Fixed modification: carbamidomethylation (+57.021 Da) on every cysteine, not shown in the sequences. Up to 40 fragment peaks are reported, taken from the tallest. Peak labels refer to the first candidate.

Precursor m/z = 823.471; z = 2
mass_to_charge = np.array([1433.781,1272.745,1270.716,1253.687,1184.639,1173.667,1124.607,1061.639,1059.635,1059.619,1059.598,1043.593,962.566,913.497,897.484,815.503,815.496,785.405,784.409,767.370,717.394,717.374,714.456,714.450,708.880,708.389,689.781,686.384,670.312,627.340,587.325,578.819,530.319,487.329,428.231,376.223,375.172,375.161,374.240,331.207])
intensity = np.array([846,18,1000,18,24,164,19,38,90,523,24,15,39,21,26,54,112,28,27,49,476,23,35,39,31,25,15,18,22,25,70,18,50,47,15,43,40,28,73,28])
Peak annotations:
ion	m/z
y3	374.240
y4	487.329
y6	714.450
y7	815.496
y8	962.566
y9	1059.619
y9²⁺	530.319
y10	1173.667
y11	1270.716
y12	1433.781
y12²⁺	717.394
b3	376.223
b5	587.325
y10-NH3²⁺	578.819
y11-NH3	1253.687
y11-NH3²⁺	627.340
y12-H2O²⁺	708.389
y12-NH3²⁺	708.880
internal PFTNIL	686.384
Assignment: LVYPNPFTNILNIK (firm)
Calculated mass: 1644.9239 Da
Cleavages seen: 9 of 13
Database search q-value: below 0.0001
Protein match: T9SS C-terminal target domain-containing protein (D1632_04245, A0A3M7LGH3)

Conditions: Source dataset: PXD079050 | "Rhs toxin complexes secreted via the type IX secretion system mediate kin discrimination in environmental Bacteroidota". The material is from Chryseobacterium nematophagum. Sample details: material: culture supernatant (secreted proteins); genotype: wild type; time: overnight culture; extract: TCA precipitation. Proteins were subjected to digestion with trypsin. Run on timsTOF HT.